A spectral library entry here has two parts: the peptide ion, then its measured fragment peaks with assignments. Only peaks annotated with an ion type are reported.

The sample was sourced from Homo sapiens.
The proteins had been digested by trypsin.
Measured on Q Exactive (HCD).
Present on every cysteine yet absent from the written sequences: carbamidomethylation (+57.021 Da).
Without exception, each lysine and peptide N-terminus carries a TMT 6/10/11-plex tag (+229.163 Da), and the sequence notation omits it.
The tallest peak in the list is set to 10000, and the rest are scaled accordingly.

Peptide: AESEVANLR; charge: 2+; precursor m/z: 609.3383
1) 158.0920|1737 [y1-NH3]
2) 175.1188|6149 [y1]
3) 186.0871|773 [int. AN]
4) 217.0818|299 [int. ES]
5) 230.1698|10000 [whole tag]
6) 271.1757|1391 [y2-NH3]
7) 273.2115|1510 [a1]
8) 288.2023|1063 [y2]
9) 301.2068|1847 [b1]
10) 385.2184|1300 [y3-NH3]
11) 402.2497|819 [y3]
12) 430.2481|2619 [b2]
13) 473.2845|310 [y4]
14) 499.2724|1590 [b3-H2O]
15) 517.2817|1334 [b3]
16) 555.3223|314 [y5-NH3]
17) 572.3502|2892 [y5]
18) 600.3315|967 [precursor-H2O++]
19) 618.3298|2036 [a4]
20) 628.3127|373 [b4-H2O]
21) 646.3240|9090 [b4]
22) 701.3932|395 [y6]
23) 717.3967|1047 [a5]
24) 745.3930|4322 [b5]
25) 788.4240|3087 [y7]
26) 816.4291|4876 [b6]
27) 902.4832|347 [a7]
28) 917.4706|1402 [y8]
29) 930.4712|3712 [b7]
Probability: 0.99

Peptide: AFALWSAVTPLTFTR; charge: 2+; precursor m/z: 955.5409
1) 120.0813|344 [imm. F]
2) 158.0926|339 [y1-NH3]
3) 159.0918|1804 [imm. W]
4) 175.1193|2830 [y1]
5) 183.1494|609 [int. PL-CO]
6) 211.1447|682 [int. PL]
7) 230.1705|5615 [whole tag]
8) 249.1225|402 [int. TF]
9) 259.1404|416 [y2-NH3]
10) 273.2130|2544 [a1]
11) 294.1811|475 [int. TPL-H2O]
12) 301.2081|6431 [b1]
13) 312.1930|768 [int. TPL]
14) 420.2816|2043 [a2]
15) 448.2761|5938 [b2]
16) 459.2589|320 [y8-NH3++]
17) 491.3200|1729 [a3]
18) 519.3140|10000 [b3]
19) 604.4022|1295 [a4]
20) 632.3981|6831 [b4]
21) 717.3940|471 [y6-NH3]
22) 734.4202|1993 [y6]
23) 790.4843|469 [a5]
24) 818.4749|2112 [b5]
25) 905.5095|1487 [b6]
26) 934.5344|1688 [y8]
27) 958.5299|1417 [b7-H2O]
28) 976.5470|2052 [b7]
29) 1005.5743|1757 [y9]
30) 1075.6147|1637 [b8]
31) 1092.6029|4456 [y10]
32) 1278.6871|4165 [y11]
33) 1391.7660|1906 [y12]
34) 1462.8085|1371 [y13]
35) 1463.8137|1475 [y13 isotope]
36) 1609.8883|1225 [y14]
Probability: 0.99

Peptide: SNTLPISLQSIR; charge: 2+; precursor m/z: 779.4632
1) 158.0923|983 [y1-NH3]
2) 175.1189|3701 [y1]
3) 230.1700|10000 [whole tag]
4) 271.1754|507 [y2-NH3]
5) 280.1654|1030 [int. PIS-H2O]
6) 288.2031|515 [y2]
7) 289.2074|1040 [a1]
8) 298.1759|818 [int. PIS]
9) 317.2025|1353 [b1]
10) 358.2077|423 [y3-NH3]
11) 431.2451|1634 [b2]
12) 504.3008|1616 [a3]
13) 532.2938|3623 [b3]
14) 617.3815|1452 [a4]
15) 645.3774|4993 [b4]
16) 770.9496|365 [precursor-NH3++]
17) 855.5124|1123 [b6]
18) 896.5209|914 [y8-NH3]
19) 913.5474|4392 [y8]
20) 942.5428|506 [b7]
21) 1026.6307|1088 [y9]
22) 1127.6804|901 [y10]
23) 1241.7133|1012 [y11]
Probability: 0.99